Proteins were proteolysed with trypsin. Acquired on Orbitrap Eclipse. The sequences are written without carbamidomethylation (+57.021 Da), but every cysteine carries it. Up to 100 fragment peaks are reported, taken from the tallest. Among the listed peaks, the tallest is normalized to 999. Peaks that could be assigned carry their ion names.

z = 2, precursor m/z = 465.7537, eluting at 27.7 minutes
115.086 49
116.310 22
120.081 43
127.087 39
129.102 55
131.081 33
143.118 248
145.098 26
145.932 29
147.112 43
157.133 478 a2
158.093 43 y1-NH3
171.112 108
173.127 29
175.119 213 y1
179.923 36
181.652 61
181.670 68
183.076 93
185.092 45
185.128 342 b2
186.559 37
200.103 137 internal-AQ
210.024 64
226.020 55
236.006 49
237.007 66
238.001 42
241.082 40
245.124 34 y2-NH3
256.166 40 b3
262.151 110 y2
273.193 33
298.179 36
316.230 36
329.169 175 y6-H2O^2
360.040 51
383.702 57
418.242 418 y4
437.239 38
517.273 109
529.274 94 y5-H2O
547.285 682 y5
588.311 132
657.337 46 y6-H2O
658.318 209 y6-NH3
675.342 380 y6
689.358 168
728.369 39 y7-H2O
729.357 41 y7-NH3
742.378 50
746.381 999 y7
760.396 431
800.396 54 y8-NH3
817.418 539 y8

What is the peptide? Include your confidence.
LAAQEGVSR (prob. 99%)